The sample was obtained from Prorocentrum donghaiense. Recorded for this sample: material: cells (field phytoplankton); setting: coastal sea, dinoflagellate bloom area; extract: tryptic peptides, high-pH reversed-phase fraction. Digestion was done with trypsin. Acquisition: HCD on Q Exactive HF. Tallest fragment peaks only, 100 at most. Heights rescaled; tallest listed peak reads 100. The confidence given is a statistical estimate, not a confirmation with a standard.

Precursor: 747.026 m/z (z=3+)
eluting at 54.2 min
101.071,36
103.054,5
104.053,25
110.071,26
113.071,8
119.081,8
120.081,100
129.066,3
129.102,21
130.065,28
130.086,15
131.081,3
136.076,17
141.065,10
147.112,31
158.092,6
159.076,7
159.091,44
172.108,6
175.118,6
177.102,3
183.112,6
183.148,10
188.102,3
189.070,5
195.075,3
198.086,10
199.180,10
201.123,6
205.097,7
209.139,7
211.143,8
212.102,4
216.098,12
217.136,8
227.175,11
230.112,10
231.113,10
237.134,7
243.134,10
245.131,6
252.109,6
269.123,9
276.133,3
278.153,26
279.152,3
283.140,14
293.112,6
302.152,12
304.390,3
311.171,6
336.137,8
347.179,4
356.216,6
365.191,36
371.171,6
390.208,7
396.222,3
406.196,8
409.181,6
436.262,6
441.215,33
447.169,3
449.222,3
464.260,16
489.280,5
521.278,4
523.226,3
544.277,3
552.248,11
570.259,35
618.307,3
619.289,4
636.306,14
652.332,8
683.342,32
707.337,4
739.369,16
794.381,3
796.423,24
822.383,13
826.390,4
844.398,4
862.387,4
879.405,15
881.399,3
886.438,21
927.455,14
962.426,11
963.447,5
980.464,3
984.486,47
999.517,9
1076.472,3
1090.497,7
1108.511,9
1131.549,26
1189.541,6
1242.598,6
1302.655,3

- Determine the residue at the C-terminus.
  Lysine [K].

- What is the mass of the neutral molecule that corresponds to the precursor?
  (m/z − 1.00728) × 3 = 2238.056 Da.

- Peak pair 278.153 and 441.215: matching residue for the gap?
  A gap of 163.062 fits tyrosine (Y), residue mass 163.063.

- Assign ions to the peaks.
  {"101.071": "immonium Q", "104.053": "immonium M", "110.071": "immonium H", "120.081": "immonium F", "129.102": "y1-H2O", "130.086": "y1-NH3", "131.081": "internal GT-CO", "136.076": "immonium Y", "141.065": "internal GT-H2O", "147.112": "y1", "159.076": "internal GT", "159.091": "immonium W", "177.102": "internal FG-CO", "189.070": "internal GM", "199.180": "internal LI-CO", "205.097": "internal FG", "209.139": "internal HV-CO", "212.102": "internal TQ-H2O", "217.136": "internal ML-CO", "227.175": "internal LI", "230.112": "internal TQ", "237.134": "internal HV", "243.134": "internal IE", "245.131": "internal ML", "252.109": "internal NH", "276.133": "internal QF", "278.153": "y2", "293.112": "internal EY", "302.152": "internal GML", "336.137": "internal FGM", "347.179": "b3-H2O", "356.216": "internal LIE", "365.191": "b3", "390.208": "y6-NH3 2+", "406.196": "internal IEY", "409.181": "internal HVGD", "436.262": "a4", "441.215": "y3", "449.222": "internal FGML", "464.260": "b4", "521.278": "b5", "552.248": "y4-H2O", "570.259": "y4", "618.307": "b6-H2O", "619.289": "b6-NH3", "636.306": "b6", "683.342": "y5", "796.423": "y6", "822.383": "b7", "826.390": "b15-H2O 2+", "862.387": "b8-NH3", "879.405": "b8", "927.455": "y7", "980.464": "b9", "984.486": "y8", "1090.497": "b10-H2O", "1108.511": "b10", "1131.549": "y9", "1242.598": "y10-NH3"}

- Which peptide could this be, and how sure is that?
  1. LNHVGDWGTQFGMLIEYMK	secure, 99%

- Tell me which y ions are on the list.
  y1, y2, y3, y4, y5, y6, y7, y8 and y9.